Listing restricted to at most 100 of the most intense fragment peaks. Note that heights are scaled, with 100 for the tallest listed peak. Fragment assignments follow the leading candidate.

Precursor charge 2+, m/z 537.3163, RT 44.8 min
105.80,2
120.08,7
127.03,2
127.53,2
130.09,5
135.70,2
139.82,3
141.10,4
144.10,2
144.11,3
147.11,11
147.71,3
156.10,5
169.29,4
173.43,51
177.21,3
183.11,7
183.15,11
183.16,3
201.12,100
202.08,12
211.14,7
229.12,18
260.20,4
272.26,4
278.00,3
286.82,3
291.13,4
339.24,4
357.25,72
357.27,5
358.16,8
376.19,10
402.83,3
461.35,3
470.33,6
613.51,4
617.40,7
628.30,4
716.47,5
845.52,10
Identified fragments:
a2: 201.12
y3: 357.25
b2: 229.12
int IP-CO: 183.15
y1: 147.11
y7: 845.52
int EVF: 376.19
b3: 358.16
imm F: 120.08
y5: 617.40
int IP: 211.14
y4: 470.33
y1-NH3: 130.09
y6: 716.47
y3-H2O: 339.24
y2: 260.20
Leading candidate: DIEVFIPLK
Probability correct: 99%
Mods: none
Chemical formula: C52H84N10O14
Backbone bonds with an ion: 7 of 8
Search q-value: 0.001
Order taken from the database: D1-I2

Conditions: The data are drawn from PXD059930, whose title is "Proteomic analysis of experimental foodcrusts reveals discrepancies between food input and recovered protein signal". Foodcrust extracted in 6 M GuHCl, reduced/alkylated (TCEP/CAA), SP3 bead clean-up, trypsin digestion, C18 ZipTip desalting; nanoLC C18 on Orbitrap Fusion, positive mode DDA top12, HCD. Peptides were generated by digestion with trypsin. These are HCD spectra acquired on Orbitrap Fusion.